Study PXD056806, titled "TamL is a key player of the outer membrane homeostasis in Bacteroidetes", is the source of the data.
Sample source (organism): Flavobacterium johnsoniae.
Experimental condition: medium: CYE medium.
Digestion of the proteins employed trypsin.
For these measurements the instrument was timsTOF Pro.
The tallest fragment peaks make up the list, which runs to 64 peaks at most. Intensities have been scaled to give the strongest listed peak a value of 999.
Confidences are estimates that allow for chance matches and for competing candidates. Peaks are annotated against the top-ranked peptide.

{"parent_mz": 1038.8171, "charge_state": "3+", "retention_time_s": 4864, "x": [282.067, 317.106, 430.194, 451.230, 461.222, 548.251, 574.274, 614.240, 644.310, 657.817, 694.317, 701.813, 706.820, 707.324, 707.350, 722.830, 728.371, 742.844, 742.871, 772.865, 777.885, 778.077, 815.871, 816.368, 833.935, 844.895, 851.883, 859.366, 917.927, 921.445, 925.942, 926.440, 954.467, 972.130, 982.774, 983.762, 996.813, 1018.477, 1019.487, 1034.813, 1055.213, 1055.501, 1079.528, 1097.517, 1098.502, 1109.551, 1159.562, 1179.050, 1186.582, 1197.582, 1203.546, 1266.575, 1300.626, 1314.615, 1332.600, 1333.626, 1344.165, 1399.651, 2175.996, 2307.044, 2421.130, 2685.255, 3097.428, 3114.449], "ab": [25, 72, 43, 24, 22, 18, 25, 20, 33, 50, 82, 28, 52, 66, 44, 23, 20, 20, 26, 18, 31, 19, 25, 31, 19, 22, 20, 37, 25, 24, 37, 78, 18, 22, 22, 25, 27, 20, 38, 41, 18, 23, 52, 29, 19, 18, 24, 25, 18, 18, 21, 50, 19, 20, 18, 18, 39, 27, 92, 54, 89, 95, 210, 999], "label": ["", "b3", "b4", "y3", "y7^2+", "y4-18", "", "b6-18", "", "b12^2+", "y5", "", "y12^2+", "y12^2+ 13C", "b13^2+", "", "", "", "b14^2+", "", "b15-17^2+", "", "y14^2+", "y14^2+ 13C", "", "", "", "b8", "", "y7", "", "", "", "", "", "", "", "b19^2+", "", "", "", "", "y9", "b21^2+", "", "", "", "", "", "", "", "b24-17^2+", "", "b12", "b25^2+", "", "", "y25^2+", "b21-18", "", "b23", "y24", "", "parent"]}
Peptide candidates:
1. NSDISDNLDLRAVASMFGESANLQDFER [good]
Precursor mass error: -2.1 ppm; Bond coverage: 11 of 27; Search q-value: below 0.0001; Neutral mass: 3113.429 Da